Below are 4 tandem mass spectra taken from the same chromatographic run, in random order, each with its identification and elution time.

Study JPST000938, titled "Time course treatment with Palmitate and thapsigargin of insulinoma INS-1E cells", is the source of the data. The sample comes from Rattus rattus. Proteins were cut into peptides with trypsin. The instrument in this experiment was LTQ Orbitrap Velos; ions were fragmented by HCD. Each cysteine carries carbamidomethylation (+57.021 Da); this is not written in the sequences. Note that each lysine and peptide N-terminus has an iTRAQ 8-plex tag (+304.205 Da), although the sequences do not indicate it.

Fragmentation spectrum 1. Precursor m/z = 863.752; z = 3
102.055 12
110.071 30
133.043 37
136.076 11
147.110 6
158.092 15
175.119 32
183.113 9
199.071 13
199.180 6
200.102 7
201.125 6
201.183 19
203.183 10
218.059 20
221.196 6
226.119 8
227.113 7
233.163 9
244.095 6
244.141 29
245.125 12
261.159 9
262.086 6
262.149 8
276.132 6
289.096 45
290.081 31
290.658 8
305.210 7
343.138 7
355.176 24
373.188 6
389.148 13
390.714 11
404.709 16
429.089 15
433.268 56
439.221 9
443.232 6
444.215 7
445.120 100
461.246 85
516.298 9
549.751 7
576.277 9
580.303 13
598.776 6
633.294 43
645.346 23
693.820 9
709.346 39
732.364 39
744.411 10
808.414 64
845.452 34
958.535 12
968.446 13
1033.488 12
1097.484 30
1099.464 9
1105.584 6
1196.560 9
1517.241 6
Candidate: QM[Oxidation]EVCEVCGAFLIVGDAQSR [99%]
Marked peaks: 102.055 [imm(E)], 133.043 [imm(C(cam))], 158.092 [y1-NH3], 175.119 [y1], 200.102 [int(AQ)], 218.059 [int(CG)], 233.163 [int(FL-CO)], 244.095 [int(GDA)], 244.141 [y2-H2O], 245.125 [y2-NH3], 261.159 [int(FL)], 262.086 [int(CE-CO)], 262.149 [y2], 276.132 [int(GAF)], 289.096 [int(CGA)], 290.081 [int(CE)], 305.210 [tag ion], 373.188 [y3-NH3], 389.148 [int(EVC)], 433.268 [b1], 443.232 [y4-H2O], 444.215 [y4-NH3], 461.246 [y4], 576.277 [y5], 580.303 [b2], 633.294 [y6], 645.346 [b3-CH4SO], 709.346 [b3], 732.364 [y7], 744.411 [b4-CH4SO], 808.414 [b4], 845.452 [y8], 958.535 [y9], 968.446 [b5], 1033.488 [b6-CH4SO], 1097.484 [b6], 1105.584 [y10], 1196.560 [b7]
Elution time: 73.8 minutes

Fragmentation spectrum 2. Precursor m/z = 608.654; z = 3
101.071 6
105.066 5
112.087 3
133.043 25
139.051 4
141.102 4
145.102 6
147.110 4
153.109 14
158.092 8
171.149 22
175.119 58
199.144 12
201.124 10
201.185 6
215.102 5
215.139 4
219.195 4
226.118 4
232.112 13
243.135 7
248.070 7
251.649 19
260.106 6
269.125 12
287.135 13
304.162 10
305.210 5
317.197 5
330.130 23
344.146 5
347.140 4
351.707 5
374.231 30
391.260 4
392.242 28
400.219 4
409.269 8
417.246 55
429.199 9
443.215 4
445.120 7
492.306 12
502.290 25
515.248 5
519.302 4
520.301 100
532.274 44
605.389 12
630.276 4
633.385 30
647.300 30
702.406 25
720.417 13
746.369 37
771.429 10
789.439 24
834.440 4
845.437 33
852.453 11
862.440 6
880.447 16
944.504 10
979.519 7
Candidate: SQLSCVVVDDIER [99%]
Marked peaks: 101.071 [imm(Q)], 112.087 [imm(R-NH3)], 133.043 [imm(C(cam))], 158.092 [y1-NH3], 171.149 [int(VV-CO)], 175.119 [y1], 199.144 [int(VV)], 201.124 [int(LS)], 215.102 [int(VD)], 215.139 [int(IE-CO)], 232.112 [int(CV-CO)], 243.135 [int(IE)], 248.070 [int(SC)], 260.106 [int(CV)], 287.135 [y2-NH3], 304.162 [y2], 305.210 [tag ion], 330.130 [int(VDD)], 344.146 [int(DDI)], 347.140 [int(SCV)], 392.242 [b1], 400.219 [y3-NH3], 417.246 [y3], 429.199 [int(VVDD)], 443.215 [int(VDDI)], 492.306 [a2], 502.290 [b2-H2O], 515.248 [y4-NH3], 520.301 [b2], 532.274 [y4], 605.389 [a3], 630.276 [y5-NH3], 633.385 [b3], 647.300 [y5], 702.406 [b4-H2O], 720.417 [b4], 746.369 [y6], 845.437 [y7], 852.453 [a5], 862.440 [b5-H2O], 880.447 [b5], 944.504 [y8], 979.519 [b6]
Elution time: 67.7 minutes

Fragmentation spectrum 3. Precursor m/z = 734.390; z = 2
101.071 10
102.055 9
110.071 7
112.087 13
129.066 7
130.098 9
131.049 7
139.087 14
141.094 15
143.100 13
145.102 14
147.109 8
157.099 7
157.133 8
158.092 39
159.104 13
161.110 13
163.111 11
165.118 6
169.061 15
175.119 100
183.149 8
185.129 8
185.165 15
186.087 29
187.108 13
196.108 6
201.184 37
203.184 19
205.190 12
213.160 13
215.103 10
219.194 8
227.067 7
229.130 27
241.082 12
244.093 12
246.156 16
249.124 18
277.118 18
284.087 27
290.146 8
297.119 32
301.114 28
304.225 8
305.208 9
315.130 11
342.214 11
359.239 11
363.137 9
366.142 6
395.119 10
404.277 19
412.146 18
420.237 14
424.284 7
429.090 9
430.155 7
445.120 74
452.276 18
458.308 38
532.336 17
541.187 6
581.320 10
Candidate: FEEGQDVLAR [99%]
Marked peaks: 101.071 [imm(Q)], 102.055 [imm(E)], 112.087 [imm(R-NH3)], 158.092 [y1-NH3], 175.119 [y1], 229.130 [y2-NH3], 246.156 [y2], 297.119 [int(EGQ-H2O)], 301.114 [int(GQD)], 305.208 [tag ion], 315.130 [int(EGQ)], 342.214 [y3-NH3], 359.239 [y3], 424.284 [a1], 430.155 [int(EGQD)], 452.276 [b1], 458.308 [y4], 581.320 [b2]
Elution time: 56.7 minutes

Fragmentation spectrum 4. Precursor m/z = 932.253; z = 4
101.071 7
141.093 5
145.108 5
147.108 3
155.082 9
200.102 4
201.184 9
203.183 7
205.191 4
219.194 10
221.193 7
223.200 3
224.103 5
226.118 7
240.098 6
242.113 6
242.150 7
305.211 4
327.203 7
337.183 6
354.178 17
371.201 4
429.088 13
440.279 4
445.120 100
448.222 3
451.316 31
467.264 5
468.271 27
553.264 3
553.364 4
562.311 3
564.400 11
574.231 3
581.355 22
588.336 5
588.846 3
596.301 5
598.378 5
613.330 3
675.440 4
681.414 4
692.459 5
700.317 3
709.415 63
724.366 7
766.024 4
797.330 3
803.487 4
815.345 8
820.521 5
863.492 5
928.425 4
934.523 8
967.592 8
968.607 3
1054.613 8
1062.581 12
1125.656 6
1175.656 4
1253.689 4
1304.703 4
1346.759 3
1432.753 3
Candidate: YLQPGAQLEQPGSISEEDLIQASFQQLK [99%]
Marked peaks: 101.071 [imm(Q)], 155.082 [int(PG)], 200.102 [int(AQ)], 224.103 [int(PGS-H2O)], 226.118 [int(QP)], 242.113 [int(PGS)], 242.150 [int(LQ)], 305.211 [tag ion], 354.178 [int(QPGA)], 440.279 [a1], 451.316 [y1], 467.264 [int(PGAQL)], 468.271 [b1], 553.364 [a2], 564.400 [y2], 581.355 [b2], 596.301 [int(PGAQLE)], 675.440 [y3-NH3], 681.414 [a3], 692.459 [y3], 709.415 [b3], 803.487 [y4-NH3], 820.521 [y4], 863.492 [b5], 934.523 [b6], 967.592 [y5], 968.607 [y5 13C], 1054.613 [y6], 1062.581 [b7], 1125.656 [y7], 1175.656 [b8], 1253.689 [y8], 1304.703 [b9], 1432.753 [b10]
Elution time: 82.4 minutes